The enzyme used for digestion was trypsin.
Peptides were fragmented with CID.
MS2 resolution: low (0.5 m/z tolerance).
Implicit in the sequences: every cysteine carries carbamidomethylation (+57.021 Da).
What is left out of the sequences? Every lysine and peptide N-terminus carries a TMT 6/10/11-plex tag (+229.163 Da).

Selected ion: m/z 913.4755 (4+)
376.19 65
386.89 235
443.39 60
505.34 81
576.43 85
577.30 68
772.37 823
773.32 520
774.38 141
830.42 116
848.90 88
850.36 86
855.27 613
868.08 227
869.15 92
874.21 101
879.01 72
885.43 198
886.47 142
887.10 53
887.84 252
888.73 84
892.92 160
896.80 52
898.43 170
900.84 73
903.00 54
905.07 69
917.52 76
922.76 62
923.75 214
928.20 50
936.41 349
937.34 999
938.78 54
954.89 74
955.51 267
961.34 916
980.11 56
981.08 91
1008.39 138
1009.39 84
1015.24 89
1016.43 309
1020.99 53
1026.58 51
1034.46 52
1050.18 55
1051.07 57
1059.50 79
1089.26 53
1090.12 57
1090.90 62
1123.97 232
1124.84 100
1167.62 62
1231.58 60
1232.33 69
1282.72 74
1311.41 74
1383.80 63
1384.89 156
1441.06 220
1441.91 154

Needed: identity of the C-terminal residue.
K = lysine.

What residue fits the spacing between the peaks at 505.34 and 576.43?
That is a gap of 71.09, so it matches alanine (A) (residue mass 71.04).

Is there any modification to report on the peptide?
None.

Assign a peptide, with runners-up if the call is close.
TTEELDRVDQNELVSASESQTGFLPVAEK (99%)

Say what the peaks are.
* 376.19 = y(1)
* 505.34 = y(2)
* 576.43 = y(3)
* 772.37 = y(5)
* 386.89 = y(5) 2+
* 885.43 = y(6)
* 443.39 = y(6) 2+
* 830.42 = b(12) 2+
* 887.10 = b(13) 2+
* 936.41 = b(14) 2+
* 980.11 = b(15) 2+
* 1123.97 = b(18) 2+
* 1383.80 = b(23) 2+
* 1050.18 = b(17)-H2O 2+
* 773.32 = y(5) isotope
* 886.47 = y(6) isotope

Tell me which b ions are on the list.
b12, b13, b14, b15, b18 and b23.

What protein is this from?
High affinity cationic amino acid transporter 1 (Slc7a1, Q09143), residues 439 to 467.